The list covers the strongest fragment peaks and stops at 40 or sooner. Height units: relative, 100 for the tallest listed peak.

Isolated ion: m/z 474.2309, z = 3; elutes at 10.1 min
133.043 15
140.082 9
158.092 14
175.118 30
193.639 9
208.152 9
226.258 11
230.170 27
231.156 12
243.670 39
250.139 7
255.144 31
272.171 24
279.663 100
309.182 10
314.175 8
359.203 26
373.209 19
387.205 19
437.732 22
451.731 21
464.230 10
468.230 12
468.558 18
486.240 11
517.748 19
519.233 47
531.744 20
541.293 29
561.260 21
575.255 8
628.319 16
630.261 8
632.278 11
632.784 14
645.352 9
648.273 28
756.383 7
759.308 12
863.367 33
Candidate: [TMT6plex]-RGDSQEC[Carbamidomethyl]SPR
Certainty: very high
Not ruled out: none
Mods: a TMT 6/10/11-plex tag on the N-terminus and carbamidomethylation on C7
Formula: C52[13C]4H94N19[15N]O21S
Precursor error: -1.3 ppm
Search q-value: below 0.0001
From protein: Chromatin assembly factor 1 subunit A (CHAF1A, Q13111)
Protein's organism: Homo sapiens
Neutral mass: 1419.671 Da
Residues the ladder does not order: G2-D3
Peak annotations: {"immonium C(cam)": 133.043, "y1-NH3": 158.092, "y1": 175.118, "b1^2": 193.639, "whole tag": 230.170, "y2-NH3": 255.144, "y2": 272.171, "b3^2": 279.663, "b4-H2O^2": 314.175, "y3": 359.203, "b5^2": 387.205, "b6^2": 451.731, "precursor-H2O^3": 468.230, "precursor-NH3^3": 468.558, "y4": 519.233, "b7^2": 531.744, "b3-NH3": 541.293, "b8^2": 575.255, "b4-NH3": 628.319, "y5-H2O": 630.261, "b4": 645.352, "y5": 648.273, "b5-NH3": 756.383, "y6-NH3": 759.308, "y7": 863.367}

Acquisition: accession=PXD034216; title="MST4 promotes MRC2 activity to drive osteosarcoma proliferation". The sample was prepared from Homo sapiens. Recorded for this sample: strain: SaOS-2; material: osteosarcoma cells; tmt mix: MST4 overexpression and empty vector control, three replicates each. The protease used was trypsin. For these measurements the instrument was Orbitrap Fusion and fragmentation was done by HCD.